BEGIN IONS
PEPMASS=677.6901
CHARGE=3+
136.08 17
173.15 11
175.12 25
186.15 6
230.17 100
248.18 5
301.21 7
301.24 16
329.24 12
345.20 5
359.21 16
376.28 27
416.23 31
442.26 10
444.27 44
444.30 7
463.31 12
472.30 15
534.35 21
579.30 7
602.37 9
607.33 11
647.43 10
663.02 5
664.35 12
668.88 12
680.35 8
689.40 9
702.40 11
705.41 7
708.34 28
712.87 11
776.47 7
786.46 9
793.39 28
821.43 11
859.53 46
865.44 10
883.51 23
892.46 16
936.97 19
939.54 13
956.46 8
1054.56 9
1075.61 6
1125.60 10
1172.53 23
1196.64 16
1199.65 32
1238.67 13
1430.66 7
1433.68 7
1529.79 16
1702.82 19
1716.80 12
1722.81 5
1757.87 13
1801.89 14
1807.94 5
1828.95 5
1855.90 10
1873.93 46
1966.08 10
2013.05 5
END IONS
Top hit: [TMT6plex]-VDYGEYTDK[TMT6plex]NNVR 99%
PTMs: a TMT 6/10/11-plex tag on the N-terminus and a TMT 6/10/11-plex tag on K9; Bond coverage: 10 of 12; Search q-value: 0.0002; Protein match: Single-stranded DNA-binding protein, mitochondrial (SSBP1, A0A8P0PIZ5); Residues the ladder does not order: T7-D8
Annotated peaks:
m/z 136.08: immonium Y
m/z 175.12: y1
m/z 230.17: cleaved tag
m/z 301.24: a1
m/z 329.24: b1
m/z 444.27: b2
m/z 607.33: b3
m/z 664.35: b4
m/z 712.87: y10^2
m/z 793.39: b5
m/z 859.53: y5
m/z 956.46: b6
m/z 1075.61: y7
m/z 1172.53: b8
m/z 1238.67: y8
m/z 1529.79: b9
m/z 1702.82: y12
m/z 1757.87: b11

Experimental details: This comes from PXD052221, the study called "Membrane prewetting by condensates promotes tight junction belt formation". The sample under study is from Canis lupus familiaris. Recorded for this sample: strain: MDCK-II. enzyme=trypsin. Spectra from Orbitrap Fusion Lumos.